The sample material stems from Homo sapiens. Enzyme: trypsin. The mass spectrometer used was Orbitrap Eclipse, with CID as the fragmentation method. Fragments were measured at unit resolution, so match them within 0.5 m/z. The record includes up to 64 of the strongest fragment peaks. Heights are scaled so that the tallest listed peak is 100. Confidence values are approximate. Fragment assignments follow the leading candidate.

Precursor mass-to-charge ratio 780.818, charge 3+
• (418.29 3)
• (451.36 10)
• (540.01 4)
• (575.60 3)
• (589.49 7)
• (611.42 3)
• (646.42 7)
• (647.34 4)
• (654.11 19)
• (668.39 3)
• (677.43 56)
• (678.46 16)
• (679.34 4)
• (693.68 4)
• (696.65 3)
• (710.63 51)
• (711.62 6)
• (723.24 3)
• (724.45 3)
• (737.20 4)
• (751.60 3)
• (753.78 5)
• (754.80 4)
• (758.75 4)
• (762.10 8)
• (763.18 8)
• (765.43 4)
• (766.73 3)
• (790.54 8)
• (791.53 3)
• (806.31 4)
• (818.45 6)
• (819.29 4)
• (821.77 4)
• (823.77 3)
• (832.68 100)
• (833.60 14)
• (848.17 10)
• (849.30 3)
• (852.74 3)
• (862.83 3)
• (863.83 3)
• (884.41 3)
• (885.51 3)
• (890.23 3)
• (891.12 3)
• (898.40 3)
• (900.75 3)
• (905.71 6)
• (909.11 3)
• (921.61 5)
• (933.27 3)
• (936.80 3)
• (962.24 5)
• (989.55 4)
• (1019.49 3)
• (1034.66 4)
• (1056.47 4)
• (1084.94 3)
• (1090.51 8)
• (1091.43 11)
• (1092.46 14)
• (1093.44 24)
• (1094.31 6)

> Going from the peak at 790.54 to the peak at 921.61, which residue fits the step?
That is a gap of 131.07, so it matches methionine (M) (residue mass 131.04).

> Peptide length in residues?
A total of 12 residues.

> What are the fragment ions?
451.36 [y1 +K[TMTpro]], 677.43 [y3 +PE], 790.54 [y4 +L], 921.61 [y5 +M], 1034.66 [y6 +L], 848.17 [y9^2 +K[TMTpro]VE], 905.71 [y10^2 +D], 962.24 [y11^2 +L], 418.29 [b1 +[TMTpro]-L], 646.42 [b3 +LD], 654.11 [b6^2 +K[TMTpro]VE], 710.63 [b7^2 +L], 832.68 [b9^2 +ML], 678.46 [y3+i], 791.53 [y4+i]

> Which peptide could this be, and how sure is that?
[TMTpro]-LLDK[TMTpro]VELMLPEK[TMTpro]
Probability: 99%

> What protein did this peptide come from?
Mitochondrial pyruvate carrier 2 (MPC2, O95563), residues 16 to 27.

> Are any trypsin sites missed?
1, located after K4.

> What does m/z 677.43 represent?
The peak at m/z 677.43 is the ion y3, which here means the last 3 residues (PEK), charge 1+.

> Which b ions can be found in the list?
b1, b3, b6, b7 and b9.